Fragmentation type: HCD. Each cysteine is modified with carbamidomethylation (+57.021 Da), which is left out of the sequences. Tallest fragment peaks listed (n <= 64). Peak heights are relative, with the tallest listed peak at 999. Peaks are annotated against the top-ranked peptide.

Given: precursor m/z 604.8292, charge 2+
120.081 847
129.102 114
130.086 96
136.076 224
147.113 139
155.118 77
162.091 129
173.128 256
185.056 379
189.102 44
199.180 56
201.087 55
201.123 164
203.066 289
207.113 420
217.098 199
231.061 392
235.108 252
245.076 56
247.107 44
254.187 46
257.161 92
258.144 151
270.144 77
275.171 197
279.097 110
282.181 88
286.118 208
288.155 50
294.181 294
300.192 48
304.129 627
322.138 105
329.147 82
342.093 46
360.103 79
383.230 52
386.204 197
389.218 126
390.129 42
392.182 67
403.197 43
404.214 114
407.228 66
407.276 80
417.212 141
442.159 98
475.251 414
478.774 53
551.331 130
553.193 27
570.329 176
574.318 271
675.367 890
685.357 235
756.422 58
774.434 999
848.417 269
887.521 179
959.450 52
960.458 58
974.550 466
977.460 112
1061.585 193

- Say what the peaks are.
  147.11 = y1, 275.17 = y2, 404.21 = y3, 475.25 = y4, 574.32 = y5, 675.37 = y6, 774.43 = y7, 887.52 = y8, 974.55 = y9, 1061.59 = y10, 235.11 = b2, 322.14 = b3, 129.10 = y1-18, 130.09 = y1-17, 257.16 = y2-18, 258.14 = y2-17, 386.20 = y3-18, 756.42 = y7-18, 478.77 = y9-18(2+), 217.10 = b2-18, 304.13 = b3-18, 417.21 = b4-18, 207.11 = a2, 173.13 = internal SI-28, 201.09 = internal AE, 201.12 = internal SI, 270.14 = internal SSI-18, 282.18 = internal SIV-18, 288.16 = internal SSI, 300.19 = internal SIV, 329.15 = internal AEQ, 120.08 = Imm-F

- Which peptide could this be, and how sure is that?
  1) FSSIVTVAEQK - 99%

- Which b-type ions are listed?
  b2 and b3.

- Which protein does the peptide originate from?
  tRNA-dihydrouridine(20) synthase [NAD(P)+]-like (DUS2, Q9NX74), residues 399 to 409.

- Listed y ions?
  y1, y2, y3, y4, y5, y6, y7, y8, y9 and y10.

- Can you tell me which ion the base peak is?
  The annotation at m/z 774.434 is y7, which stands for the last 7 residues (VTVAEQK), charge 1+.